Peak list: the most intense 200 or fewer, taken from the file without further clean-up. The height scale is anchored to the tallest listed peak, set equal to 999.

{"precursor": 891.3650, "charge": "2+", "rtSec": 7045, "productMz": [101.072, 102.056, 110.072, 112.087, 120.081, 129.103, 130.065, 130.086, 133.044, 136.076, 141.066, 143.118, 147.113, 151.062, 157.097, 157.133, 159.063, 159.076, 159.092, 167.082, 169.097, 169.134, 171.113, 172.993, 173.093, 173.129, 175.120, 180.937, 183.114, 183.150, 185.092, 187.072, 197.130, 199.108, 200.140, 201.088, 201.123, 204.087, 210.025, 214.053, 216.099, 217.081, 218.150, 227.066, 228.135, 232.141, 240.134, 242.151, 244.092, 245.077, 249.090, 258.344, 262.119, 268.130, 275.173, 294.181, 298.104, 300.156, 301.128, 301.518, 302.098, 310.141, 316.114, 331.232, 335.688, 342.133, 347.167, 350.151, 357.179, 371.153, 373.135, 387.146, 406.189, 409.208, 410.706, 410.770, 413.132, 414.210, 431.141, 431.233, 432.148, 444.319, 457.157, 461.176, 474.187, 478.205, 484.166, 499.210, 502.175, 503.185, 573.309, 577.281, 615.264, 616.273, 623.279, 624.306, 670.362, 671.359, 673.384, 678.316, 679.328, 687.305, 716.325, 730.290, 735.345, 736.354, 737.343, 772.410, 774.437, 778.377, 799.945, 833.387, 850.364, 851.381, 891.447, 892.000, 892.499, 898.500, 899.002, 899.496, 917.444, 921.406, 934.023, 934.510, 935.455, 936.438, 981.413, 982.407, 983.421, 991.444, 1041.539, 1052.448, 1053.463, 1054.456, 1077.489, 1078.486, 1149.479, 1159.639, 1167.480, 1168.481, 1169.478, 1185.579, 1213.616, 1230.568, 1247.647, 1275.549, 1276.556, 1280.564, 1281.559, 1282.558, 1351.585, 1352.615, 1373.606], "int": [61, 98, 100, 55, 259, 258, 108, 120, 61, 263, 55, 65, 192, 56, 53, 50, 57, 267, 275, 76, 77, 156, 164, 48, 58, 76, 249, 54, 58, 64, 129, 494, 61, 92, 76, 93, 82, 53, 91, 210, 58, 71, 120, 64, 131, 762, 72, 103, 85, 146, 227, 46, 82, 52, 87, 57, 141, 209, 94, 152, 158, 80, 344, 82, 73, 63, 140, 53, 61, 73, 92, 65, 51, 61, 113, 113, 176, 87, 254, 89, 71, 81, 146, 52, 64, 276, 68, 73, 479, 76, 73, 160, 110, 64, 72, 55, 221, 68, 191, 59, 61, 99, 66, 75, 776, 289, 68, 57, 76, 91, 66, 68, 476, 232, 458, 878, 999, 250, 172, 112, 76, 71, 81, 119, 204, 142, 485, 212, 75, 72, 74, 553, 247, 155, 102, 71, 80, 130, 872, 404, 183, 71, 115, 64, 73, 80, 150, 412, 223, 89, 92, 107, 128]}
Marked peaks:
ion	m/z
y1	175.120
y2	232.141
y3	347.167
y4	478.205
y5	577.281
y6	678.316
y7	735.345
y8	850.364
y9	981.413
y10	1052.448
y11	1167.480
y12	1280.564
y13	1351.585
b2	187.072
b3	316.114
b4	431.141
b5	502.175
b6	615.264
b7	730.290
y4-NH3	461.176
y11-H2O	1149.479
b3-H2O	298.104
b4-H2O	413.132
b5-H2O	484.166
a2	159.076
a5	474.187
internal-AE-CO	173.093
internal-TV-CO	173.129
internal-TV-H2O	183.114
internal-AE	201.088
internal-TV	201.123
internal-ED-CO	217.081
internal-ED-H2O	227.066
internal-ED	245.077
internal-DAL	300.156
imm. E	102.056
imm. R-NH3	112.087
b4 isotope	432.148
y7 isotope	736.354
y11 isotope	1168.481
y11 2nd isotope	1169.478
y12 isotope	1281.559
y12 2nd isotope	1282.558
Possible sequences: {"DAEDALDAMDGTVMDGR": "99%"}
PTMs: none
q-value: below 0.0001
Neutral mass: 1780.715 Da

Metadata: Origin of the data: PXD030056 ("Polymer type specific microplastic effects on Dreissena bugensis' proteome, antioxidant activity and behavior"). The biological source of the sample is Dreissena rostriformis bugensis. Sample conditions: material: digestive gland. Proteins were cut into peptides with trypsin. Instrument = Q Exactive HF-X.